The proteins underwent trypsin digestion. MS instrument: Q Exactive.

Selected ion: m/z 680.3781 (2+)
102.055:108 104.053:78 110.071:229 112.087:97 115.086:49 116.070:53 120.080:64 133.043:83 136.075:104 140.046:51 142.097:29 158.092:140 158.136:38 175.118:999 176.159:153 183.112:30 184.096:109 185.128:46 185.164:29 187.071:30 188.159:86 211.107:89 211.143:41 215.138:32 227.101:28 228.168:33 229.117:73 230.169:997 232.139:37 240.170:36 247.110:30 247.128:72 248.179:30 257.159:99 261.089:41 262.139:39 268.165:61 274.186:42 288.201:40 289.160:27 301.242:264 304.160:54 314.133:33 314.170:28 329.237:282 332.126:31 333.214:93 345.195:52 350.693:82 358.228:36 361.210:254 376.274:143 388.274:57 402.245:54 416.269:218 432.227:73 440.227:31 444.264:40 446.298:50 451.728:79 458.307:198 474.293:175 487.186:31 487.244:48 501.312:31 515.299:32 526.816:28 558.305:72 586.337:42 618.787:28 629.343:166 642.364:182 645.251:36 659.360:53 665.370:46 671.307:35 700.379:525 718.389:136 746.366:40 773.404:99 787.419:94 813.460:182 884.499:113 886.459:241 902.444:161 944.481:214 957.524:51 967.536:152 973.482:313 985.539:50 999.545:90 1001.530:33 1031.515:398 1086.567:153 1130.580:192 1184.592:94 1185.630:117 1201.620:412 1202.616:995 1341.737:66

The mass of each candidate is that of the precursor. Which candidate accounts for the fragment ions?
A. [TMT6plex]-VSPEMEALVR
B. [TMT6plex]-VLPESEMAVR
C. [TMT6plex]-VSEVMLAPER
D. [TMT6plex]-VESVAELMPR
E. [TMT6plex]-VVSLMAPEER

Answer A: [TMT6plex]-VSPEMEALVR.

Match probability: 99%
Explained peaks:
immonium E	102.06
immonium M	104.05
immonium R-NH3	112.09
y1-NH3	158.09
y1	175.12
intact tag	230.17
y2-NH3	257.16
y2	274.19
a1	301.24
internal SPE	314.13
internal EAL	314.17
b1	329.24
internal MEA	332.13
y6-H2O^2	350.69
a2	388.27
b2	416.27
y4	458.31
internal PEME	487.19
b4	642.36
internal PEMEAL	671.31
y6-H2O	700.38
y6	718.39
b5	773.40
b6	902.44
y8	944.48
b7	973.48
y9	1031.52
b8	1086.57
b9	1185.63